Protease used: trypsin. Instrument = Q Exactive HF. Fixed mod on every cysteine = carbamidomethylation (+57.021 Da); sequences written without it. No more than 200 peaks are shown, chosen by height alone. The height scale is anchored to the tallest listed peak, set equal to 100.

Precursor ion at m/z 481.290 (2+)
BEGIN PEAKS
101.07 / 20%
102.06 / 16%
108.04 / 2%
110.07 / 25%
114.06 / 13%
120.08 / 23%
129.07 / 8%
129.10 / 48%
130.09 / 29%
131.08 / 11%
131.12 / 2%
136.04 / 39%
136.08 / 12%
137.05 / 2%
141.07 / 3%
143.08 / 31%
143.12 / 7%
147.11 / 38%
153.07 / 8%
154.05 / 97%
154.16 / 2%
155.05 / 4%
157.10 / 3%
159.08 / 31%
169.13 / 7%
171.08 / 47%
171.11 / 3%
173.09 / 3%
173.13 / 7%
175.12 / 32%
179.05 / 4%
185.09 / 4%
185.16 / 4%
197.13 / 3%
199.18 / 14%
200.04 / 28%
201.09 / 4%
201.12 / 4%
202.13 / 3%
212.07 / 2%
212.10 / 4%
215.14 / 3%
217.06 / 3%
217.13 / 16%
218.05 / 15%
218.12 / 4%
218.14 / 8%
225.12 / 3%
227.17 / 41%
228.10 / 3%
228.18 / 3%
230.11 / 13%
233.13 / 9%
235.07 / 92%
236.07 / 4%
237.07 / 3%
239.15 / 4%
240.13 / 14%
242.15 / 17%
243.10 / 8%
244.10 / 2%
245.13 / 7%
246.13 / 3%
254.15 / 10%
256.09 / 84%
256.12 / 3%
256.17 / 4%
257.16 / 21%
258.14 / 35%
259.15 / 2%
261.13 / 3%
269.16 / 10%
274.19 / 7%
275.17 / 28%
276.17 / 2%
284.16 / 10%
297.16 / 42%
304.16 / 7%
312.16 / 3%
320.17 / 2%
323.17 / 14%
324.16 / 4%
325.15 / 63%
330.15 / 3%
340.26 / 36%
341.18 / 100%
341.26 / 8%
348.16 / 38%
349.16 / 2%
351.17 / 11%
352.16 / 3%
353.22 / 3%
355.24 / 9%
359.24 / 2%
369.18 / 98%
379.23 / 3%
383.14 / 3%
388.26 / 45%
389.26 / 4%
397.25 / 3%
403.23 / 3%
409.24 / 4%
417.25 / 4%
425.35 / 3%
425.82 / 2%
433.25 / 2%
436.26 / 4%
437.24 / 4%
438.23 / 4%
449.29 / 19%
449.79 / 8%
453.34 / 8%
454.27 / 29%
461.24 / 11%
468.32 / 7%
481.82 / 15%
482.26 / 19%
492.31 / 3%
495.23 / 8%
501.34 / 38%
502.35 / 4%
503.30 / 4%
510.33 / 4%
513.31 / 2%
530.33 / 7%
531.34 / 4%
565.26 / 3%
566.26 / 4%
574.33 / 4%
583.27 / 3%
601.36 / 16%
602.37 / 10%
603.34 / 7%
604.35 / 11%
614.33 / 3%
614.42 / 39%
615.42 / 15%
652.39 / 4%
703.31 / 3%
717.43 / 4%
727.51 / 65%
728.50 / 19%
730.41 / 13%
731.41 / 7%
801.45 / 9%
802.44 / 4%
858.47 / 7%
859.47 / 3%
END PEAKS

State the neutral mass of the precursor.
960.565 Da = 2 × (m/z − 1.00728).

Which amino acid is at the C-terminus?
Lysine [K].

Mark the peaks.
  147.11 y1
  275.17 y2
  388.26 y3
  501.34 y4
  614.42 y5
  727.51 y6
  235.07 b2
  348.16 b3
  461.24 b4
  574.33 b5
  129.10 y1-H2O
  130.09 y1-NH3
  257.16 y2-H2O
  258.14 y2-NH3
  171.08 b2-CH4SO
  217.06 b2-H2O
  284.16 b3-CH4SO
  330.15 b3-H2O
  510.33 b5-CH4SO
  320.17 a3
  433.25 a4
  449.29 prec-CH4SO++
  340.26 int(LLL)
  355.24 int(LLQ)
  453.34 int(LLLL)
  468.32 int(LLLQ)
  101.07 imm. Q
  259.15 y2-NH3 isotope
  276.17 y2 isotope
  341.26 int(LLL) isotope
  349.16 b3 isotope
  389.26 y3 isotope
  449.79 prec-CH4SO++ isotope
  615.42 y5 isotope
  728.50 y6 isotope

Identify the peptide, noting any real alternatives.
1. SM(ox)LLLLQK, probability 0.99